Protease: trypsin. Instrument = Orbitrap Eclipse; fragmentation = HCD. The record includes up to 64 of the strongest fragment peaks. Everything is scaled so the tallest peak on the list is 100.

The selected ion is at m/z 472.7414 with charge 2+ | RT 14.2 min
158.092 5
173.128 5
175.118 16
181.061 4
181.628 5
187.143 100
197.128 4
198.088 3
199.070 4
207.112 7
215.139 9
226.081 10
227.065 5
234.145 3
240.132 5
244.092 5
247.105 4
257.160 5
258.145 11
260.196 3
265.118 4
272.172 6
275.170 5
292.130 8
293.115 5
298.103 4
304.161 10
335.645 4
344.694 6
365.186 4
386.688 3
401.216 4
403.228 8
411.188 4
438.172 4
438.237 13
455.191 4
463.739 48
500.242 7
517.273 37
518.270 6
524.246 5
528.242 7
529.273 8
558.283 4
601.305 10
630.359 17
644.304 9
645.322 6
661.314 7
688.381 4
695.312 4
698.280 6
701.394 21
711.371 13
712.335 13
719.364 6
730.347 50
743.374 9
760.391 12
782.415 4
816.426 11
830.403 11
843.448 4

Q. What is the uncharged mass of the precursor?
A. It is 943.468 Da, since (m/z − 1.00728) × 2 gives that value.

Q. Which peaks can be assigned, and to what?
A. precursor-H2O²⁺ at 463.739, y4 at 517.273, y6 at 701.394, y5 at 630.359, y1 at 175.118, y7 at 816.426, b2-H2O at 226.081, y2 at 304.161, y3 at 403.228, y4-NH3 at 500.242, b2 at 244.092, y1-NH3 at 158.092, b2-NH3 at 227.065, b5-H2O at 524.246, b3-NH3 at 298.103, b4-NH3 at 411.188

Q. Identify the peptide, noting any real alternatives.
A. QDALNVER
Probability correct: 99%
Another precursor seems to contribute: LSVDQEPR [z=2] - y2 at 272.172, y3 at 401.216, y4 at 529.273, y5 at 644.304, y7 at 830.403